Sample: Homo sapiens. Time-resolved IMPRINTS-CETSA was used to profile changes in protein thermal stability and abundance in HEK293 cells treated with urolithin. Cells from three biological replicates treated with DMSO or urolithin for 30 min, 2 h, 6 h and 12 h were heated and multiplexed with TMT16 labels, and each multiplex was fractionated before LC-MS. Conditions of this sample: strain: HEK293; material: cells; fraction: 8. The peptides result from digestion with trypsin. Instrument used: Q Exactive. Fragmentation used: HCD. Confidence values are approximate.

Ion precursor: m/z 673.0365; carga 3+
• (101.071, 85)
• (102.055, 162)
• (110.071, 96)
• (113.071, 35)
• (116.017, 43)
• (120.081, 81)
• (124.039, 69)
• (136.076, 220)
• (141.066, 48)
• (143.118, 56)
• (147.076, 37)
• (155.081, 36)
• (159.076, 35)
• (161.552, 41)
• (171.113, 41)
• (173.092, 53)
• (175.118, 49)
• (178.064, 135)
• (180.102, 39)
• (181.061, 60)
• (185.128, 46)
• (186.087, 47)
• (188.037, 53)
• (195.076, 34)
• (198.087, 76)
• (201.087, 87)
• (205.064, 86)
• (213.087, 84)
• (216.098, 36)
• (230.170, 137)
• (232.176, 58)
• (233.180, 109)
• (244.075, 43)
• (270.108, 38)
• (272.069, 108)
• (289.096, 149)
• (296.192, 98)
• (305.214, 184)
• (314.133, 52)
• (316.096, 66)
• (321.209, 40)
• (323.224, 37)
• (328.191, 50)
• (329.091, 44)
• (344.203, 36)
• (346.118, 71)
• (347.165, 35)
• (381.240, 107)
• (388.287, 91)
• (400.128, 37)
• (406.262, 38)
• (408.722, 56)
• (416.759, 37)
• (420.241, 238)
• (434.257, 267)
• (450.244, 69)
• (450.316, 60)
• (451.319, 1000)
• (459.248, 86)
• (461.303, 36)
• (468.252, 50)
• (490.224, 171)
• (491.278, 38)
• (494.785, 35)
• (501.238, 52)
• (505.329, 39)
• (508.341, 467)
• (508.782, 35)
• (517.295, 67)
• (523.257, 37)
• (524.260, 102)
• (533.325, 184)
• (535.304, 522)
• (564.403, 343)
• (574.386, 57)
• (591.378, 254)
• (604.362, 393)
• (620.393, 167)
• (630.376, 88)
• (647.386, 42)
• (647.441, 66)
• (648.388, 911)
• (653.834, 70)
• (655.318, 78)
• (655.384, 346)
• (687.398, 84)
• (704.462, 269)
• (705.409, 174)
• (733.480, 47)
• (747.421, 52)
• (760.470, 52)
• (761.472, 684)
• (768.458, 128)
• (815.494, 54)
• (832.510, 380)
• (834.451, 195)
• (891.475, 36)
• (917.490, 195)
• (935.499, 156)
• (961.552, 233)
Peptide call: [TMTpro]-ETILAEC[Carbamidomethyl]QGM[Oxidation]IK[TMTpro] [0.99]
Cleavages seen: 9 of 11; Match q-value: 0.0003; From protein: Cullin-5 (CUL5, Q93034); Position in protein: 275-286; Taxon: Homo sapiens; Measured neutral mass: 2016.088 Da
Peaks accounted for:
ion	m/z
y1	451.319
y2	564.403
y4	768.458
b1	434.257
b2	535.304
b3	648.388
b4	761.472
b5	832.510
b6	961.552
y3-CH4SO	647.441
y4-CH4SO	704.462
b2-H2O	517.295
b3-H2O	630.376
a1	406.262
a3	620.393
a4	733.480
int. C[Carbamidomethyl]QG	346.118
immonium Q	101.071
immonium E	102.055
cleaved tag	305.214